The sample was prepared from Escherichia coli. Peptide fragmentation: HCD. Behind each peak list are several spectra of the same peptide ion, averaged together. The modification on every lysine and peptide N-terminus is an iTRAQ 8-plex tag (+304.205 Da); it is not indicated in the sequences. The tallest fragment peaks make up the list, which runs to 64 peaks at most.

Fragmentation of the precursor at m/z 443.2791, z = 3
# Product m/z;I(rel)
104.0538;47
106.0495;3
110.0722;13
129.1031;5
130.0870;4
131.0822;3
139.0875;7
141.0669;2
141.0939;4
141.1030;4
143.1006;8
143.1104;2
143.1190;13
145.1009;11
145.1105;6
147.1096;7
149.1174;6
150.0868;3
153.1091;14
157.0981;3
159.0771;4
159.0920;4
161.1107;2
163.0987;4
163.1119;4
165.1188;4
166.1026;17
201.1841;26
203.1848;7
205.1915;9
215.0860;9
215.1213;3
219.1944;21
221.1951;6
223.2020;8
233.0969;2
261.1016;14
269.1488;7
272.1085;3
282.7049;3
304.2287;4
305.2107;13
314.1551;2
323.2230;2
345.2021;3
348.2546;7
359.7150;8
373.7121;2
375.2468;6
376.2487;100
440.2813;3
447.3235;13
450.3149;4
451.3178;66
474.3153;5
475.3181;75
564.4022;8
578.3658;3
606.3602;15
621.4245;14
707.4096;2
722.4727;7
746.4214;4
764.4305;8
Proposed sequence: AVMTGLK [99%]
Modified residues: only the fixed ones
Source protein: Pyridoxine 5'-phosphate synthase (pdxJ, P0A794)
Position in protein: 222-228
Residues whose order the peaks leave open: none
Annotated peaks: [(376.2487, "b1"), (475.3181, "b2"), (451.3178, "y1"), (104.0538, "immonium M"), (606.3602, "b3"), (621.4245, "y3"), (305.2107, "tag ion"), (447.3235, "a2"), (215.0860, "internal MT-H2O"), (564.4022, "y2"), (764.4305, "b5"), (722.4727, "y4"), (348.2546, "a1"), (159.0771, "internal TG"), (746.4214, "b5-H2O"), (578.3658, "a3"), (131.0822, "internal TG-CO"), (282.7049, "y2++"), (707.4096, "b4"), (233.0969, "internal MT"), (141.0669, "internal TG-H2O")]